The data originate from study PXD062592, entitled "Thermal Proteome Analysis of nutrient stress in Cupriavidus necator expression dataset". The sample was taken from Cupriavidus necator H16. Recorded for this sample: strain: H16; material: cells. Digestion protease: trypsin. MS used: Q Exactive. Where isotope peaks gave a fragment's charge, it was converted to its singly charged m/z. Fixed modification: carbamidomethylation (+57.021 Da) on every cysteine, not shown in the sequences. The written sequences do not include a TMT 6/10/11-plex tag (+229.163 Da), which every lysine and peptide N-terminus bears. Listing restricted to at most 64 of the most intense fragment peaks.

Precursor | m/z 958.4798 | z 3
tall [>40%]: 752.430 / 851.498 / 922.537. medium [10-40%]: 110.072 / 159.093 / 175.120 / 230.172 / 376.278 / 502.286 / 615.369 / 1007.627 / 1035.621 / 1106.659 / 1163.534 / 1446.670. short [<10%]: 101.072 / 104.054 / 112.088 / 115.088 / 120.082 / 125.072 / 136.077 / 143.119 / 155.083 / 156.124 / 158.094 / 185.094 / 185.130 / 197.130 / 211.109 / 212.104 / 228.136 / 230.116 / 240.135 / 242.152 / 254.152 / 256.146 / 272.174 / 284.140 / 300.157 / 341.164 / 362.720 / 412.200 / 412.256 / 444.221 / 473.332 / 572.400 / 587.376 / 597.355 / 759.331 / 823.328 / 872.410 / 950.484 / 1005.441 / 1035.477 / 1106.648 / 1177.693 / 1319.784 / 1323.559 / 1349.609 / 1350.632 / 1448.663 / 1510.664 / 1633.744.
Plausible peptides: {"GNTIHVAIAAWPWGAYLGEEGM[Oxidation]ER": "90%"}
Molecular formula: C127[13C]4H194N33[15N]O37S | Theoretical neutral mass: 2872.4169 Da | Precursor mass error: +0.2 ppm | Intensity explained: 80% | Cleavages seen: 11 of 23 | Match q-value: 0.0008 | Protein match: Branched-chain-amino-acid aminotransferase (ilvE, Q0KE61) | Residues: 115-138
Labelled peaks:
mz,ion
104.054,M immonium
110.072,H immonium
112.088,R-17 immonium
136.077,Y immonium
158.094,y1-17
159.093,W immonium
175.120,y1
185.130,int. AI
230.172,cleaved tag
256.146,int. WP-28
284.140,int. WP
300.157,int. LGE
341.164,int. PWG
412.200,int. PWGA
444.221,y4-64
502.286,b3
587.376,a4
597.355,b4-18
615.369,b4
752.430,b5
759.331,y7-64
823.328,y7
851.498,b6
872.410,y8-64
922.537,b7
1007.627,a8
1035.477,y9-64
1035.621,b8
1106.648,b9
1163.534,y11-64
1177.693,b10
1446.670,y13-64
1510.664,y13